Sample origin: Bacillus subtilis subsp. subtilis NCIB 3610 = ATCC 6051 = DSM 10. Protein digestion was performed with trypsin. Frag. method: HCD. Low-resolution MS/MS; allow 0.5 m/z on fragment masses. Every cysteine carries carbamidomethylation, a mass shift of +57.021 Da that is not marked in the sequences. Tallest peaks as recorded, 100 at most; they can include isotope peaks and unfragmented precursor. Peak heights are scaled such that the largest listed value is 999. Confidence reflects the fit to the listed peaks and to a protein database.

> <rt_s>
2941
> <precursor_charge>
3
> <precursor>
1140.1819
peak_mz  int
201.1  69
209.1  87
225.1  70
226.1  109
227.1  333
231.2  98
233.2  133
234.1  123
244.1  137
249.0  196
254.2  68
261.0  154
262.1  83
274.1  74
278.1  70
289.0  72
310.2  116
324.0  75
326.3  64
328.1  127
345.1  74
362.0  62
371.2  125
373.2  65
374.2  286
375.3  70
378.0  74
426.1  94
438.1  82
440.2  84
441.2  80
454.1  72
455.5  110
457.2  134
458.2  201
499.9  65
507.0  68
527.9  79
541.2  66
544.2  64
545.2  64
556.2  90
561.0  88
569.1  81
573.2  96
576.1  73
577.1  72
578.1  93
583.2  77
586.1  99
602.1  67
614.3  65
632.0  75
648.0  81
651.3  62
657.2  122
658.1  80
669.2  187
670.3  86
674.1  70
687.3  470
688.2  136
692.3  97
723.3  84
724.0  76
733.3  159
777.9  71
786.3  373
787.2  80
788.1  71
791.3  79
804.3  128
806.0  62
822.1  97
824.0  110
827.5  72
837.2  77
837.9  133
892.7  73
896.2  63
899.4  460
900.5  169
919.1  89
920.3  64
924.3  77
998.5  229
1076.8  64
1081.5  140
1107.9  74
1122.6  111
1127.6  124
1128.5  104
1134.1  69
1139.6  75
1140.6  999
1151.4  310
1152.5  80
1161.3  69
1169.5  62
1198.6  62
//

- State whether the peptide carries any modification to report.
  Yes. Present: oxidation on M3.

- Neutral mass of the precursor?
  Taking the proton mass 1.00728 off the m/z and then multiplying by 3 gives 3417.524 Da.

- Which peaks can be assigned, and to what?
  687.3 is y6, 899.4 is y8, 786.3 is y7, 227.1 is b2, 374.2 is b3, 998.5 is y9, 458.2 is y4, 900.5 is y8 13C, 733.3 is b6, 1081.5 is b9, 688.2 is y6 13C, 457.2 is b4-H2O, 804.3 is b7, 371.2 is y3, 1127.6 is y10, 234.1 is y2, 824.0 is y15^2, 1128.5 is y10 13C, 573.2 is y5, 556.2 is y5-NH3, 209.1 is b2-H2O, 440.2 is y4-H2O, 787.2 is y7 13C, 375.3 is b3 13C, 1169.5 is y21^2

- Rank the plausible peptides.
  LIM(+15.99)TEEANYCIAEAFNSGCTEVLVNDSHSK (0.99)

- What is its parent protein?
  D-aminopeptidase (dppA, P26902), residues 33 to 62.

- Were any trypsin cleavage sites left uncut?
  No, none.